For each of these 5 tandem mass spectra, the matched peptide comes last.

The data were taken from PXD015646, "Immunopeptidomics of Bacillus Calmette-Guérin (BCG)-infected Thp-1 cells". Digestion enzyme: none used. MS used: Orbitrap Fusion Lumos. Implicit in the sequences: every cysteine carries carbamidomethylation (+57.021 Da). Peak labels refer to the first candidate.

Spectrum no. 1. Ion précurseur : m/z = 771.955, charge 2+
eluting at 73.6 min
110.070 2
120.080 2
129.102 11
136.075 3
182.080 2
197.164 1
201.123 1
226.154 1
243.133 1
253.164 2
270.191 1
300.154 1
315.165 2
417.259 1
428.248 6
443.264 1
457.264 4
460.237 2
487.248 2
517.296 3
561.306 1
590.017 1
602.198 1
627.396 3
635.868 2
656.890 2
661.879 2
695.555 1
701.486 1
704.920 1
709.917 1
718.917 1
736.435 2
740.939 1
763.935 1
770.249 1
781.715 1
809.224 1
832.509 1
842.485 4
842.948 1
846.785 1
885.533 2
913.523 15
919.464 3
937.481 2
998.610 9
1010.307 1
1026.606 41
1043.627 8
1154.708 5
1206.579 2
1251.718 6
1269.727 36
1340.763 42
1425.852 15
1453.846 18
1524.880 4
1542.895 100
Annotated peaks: 517.296 [y5] | 270.191 [b2] | 417.259 [b3] | 627.396 [b5] | 842.485 [b7] | 913.523 [b8] | 457.264 [b8(2+)] | 1026.606 [b9] | 1154.708 [b10] | 1269.727 [b11] | 1340.763 [b12] | 1453.846 [b13] | 253.164 [b2-NH3] | 1251.718 [b11-H2O] | 661.879 [b12-H2O(2+)] | 718.917 [b13-NH3(2+)] | 885.533 [a8] | 998.610 [a9] | 1425.852 [a13] | 1542.895 [p] | 300.154 [int. DAL] | 315.165 [int. KDA] | 428.248 [int. AIKD] | 120.080 [immonium F]
Match: LRFPLTNAIKDALA (prob. 99%)
PTMs: none | Theoretical neutral mass: 1541.8930 Da | Matched intensity: 82% | Bonds covered: 10 of 13

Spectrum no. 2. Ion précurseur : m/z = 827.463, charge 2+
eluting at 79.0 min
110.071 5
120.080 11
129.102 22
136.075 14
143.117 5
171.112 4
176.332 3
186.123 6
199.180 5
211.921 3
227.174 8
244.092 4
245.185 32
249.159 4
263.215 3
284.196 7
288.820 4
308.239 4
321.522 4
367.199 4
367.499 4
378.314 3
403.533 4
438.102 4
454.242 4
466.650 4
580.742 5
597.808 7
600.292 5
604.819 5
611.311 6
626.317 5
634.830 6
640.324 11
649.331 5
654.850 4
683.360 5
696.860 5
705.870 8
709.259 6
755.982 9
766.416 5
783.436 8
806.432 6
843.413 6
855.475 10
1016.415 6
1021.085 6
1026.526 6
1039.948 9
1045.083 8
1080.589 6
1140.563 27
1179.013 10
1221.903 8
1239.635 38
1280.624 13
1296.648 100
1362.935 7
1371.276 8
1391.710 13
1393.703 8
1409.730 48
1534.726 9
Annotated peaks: 245.185 [y2] | 783.436 [b7] | 1026.526 [b10] | 1140.563 [b11] | 1239.635 [b12] | 1296.648 [b13] | 1409.730 [b14] | 227.174 [y2-H2O] | 766.416 [b7-NH3] | 611.311 [b12-H2O(2+)] | 640.324 [b13-NH3(2+)] | 1391.710 [b14-H2O] | 696.860 [b14-NH3(2+)] | 143.117 [int. GL-CO] | 171.112 [int. GL] | 244.092 [int. DQ] | 284.196 [int. GLL]
Match: KLLDQGQAGDNVGLLL (prob. 90%)
PTMs: none | Theoretical neutral mass: 1652.9097 Da | Matched intensity: 52% | Bonds covered: 6 of 15

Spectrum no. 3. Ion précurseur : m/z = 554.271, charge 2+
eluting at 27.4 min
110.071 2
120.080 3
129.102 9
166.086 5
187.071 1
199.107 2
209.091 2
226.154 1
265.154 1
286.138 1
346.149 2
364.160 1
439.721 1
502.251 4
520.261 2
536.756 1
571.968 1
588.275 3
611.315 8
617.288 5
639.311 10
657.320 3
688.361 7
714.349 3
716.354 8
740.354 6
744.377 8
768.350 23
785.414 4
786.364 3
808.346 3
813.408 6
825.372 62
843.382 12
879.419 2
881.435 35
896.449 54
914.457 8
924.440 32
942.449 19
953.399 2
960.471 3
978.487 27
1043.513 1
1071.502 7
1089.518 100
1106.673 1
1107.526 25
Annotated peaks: 166.086 [y1] | 265.154 [y2] | 588.275 [y5] | 744.377 [y6] | 881.435 [y7] | 978.487 [y8] | 364.160 [b3] | 520.261 [b4] | 657.320 [b5] | 786.364 [b6] | 843.382 [b7] | 942.449 [b8] | 960.471 [y8-H2O] | 209.091 [b2-H2O] | 346.149 [b3-H2O] | 502.251 [b4-H2O] | 639.311 [b5-H2O] | 768.350 [b6-H2O] | 825.372 [b7-H2O] | 924.440 [b8-H2O] | 199.107 [a2] | 914.457 [a8] | 1107.526 [p] | 187.071 [int. EG] | 286.138 [int. EGV] | 110.071 [immonium H] | 120.080 [immonium F]
Match: EPHRHEGVF (prob. 99%)
PTMs: none | Theoretical neutral mass: 1106.5257 Da | Matched intensity: 56% | Bonds covered: 8 of 8

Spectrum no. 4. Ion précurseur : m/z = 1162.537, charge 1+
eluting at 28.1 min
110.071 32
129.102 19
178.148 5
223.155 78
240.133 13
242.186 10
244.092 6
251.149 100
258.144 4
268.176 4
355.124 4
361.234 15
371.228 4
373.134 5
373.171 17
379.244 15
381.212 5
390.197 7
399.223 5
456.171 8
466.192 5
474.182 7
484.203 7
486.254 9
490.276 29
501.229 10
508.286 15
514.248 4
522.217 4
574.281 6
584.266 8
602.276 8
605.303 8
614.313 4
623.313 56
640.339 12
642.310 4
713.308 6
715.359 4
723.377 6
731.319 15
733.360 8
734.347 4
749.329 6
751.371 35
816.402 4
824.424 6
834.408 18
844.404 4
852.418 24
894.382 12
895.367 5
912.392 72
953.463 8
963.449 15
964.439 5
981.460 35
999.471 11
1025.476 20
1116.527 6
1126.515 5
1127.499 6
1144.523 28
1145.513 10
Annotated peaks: 912.392 [y7] | 1025.476 [y8] | 251.149 [b2] | 379.244 [b3] | 508.286 [b4] | 623.313 [b5] | 751.371 [b6] | 852.418 [b7] | 981.460 [b8] | 522.217 [y4-H2O] | 894.382 [y7-H2O] | 895.367 [y7-NH3] | 490.276 [b4-H2O] | 605.303 [b5-H2O] | 733.360 [b6-H2O] | 734.347 [b6-NH3] | 834.408 [b7-H2O] | 963.449 [b8-H2O] | 964.439 [b8-NH3] | 223.155 [a2] | 723.377 [a6] | 824.424 [a7] | 953.463 [a8] | 1144.523 [p-H2O] | 1145.513 [p-NH3] | 240.133 [int. KE-H2O] | 242.186 [int. LK] | 244.092 [int. DQ] | 258.144 [int. KE] | 355.124 [int. EDQ-H2O] | 371.228 [int. LKE] | 373.134 [int. EDQ] | 373.171 [int. KED] | 474.182 [int. EDQT] | 486.254 [int. LKED] | 501.229 [int. KEDQ] | 110.071 [immonium H]
Match: HLKEDQTEY (prob. 99%)
PTMs: none | Theoretical neutral mass: 1161.5302 Da | Matched intensity: 79% | Bonds covered: 8 of 8

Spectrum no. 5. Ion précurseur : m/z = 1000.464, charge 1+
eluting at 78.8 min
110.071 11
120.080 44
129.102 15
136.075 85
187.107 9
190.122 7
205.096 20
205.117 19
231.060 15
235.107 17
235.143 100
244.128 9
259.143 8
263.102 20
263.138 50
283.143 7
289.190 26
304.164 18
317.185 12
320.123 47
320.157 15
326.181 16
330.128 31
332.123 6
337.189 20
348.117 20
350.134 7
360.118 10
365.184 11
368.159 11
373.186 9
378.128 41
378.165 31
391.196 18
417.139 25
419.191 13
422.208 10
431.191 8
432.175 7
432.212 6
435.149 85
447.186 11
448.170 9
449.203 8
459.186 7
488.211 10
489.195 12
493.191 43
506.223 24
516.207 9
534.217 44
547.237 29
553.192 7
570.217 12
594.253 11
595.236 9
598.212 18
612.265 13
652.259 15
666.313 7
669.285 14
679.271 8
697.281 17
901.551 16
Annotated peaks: 205.117 [y2] | 263.138 [b2] | 378.165 [b3] | 493.191 [b4] | 697.281 [b6] | 187.107 [y2-H2O] | 679.271 [b6-H2O] | 235.143 [a2] | 669.285 [a6] | 244.128 [int. GVS] | 304.164 [int. FGV] | 320.123 [int. DFG] | 330.128 [int. VDD] | 378.128 [int. DDF] | 391.196 [int. FGVS] | 419.191 [int. DFGV] | 435.149 [int. DDFG] | 120.080 [immonium F] | 136.075 [immonium Y]
Match: YVDDFGVSV (prob. 90%)
PTMs: none | Theoretical neutral mass: 999.4549 Da | Matched intensity: 53% | Bonds covered: 5 of 8